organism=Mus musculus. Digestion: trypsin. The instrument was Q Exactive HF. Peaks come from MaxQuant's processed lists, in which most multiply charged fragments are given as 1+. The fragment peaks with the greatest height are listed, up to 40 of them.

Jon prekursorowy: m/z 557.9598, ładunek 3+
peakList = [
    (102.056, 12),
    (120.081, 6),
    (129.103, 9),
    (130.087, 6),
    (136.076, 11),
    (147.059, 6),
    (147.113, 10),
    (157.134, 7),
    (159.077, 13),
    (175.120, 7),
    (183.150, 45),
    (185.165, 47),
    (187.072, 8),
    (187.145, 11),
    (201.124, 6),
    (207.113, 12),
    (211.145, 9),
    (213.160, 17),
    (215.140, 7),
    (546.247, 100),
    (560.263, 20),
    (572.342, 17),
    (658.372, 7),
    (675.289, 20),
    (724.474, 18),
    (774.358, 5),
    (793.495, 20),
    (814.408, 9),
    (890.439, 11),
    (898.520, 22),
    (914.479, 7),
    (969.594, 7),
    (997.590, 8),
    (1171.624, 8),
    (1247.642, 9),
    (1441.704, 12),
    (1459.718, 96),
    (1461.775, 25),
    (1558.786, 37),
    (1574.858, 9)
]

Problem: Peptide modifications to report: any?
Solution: Yes, namely propionamide on C7 and carbamidomethylation on C12.

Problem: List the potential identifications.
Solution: IVLRLEC[Propionamide]VEPNC[Carbamidomethyl]R, 0.90

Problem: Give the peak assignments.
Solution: immonium E (102.06) | y1 (175.12) | a2 (185.17) | b2 (213.16) | y4 (546.25) | y5 (675.29) | b6 (724.47) | y6 (774.36) | b7 (898.52) | a8 (969.59) | b8 (997.59) | y11-H2O (1441.70) | y11 (1459.72) | y12 (1558.79)

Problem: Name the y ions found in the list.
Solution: y1, y4, y5, y6, y11 and y12.

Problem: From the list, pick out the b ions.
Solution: b2, b6, b7 and b8.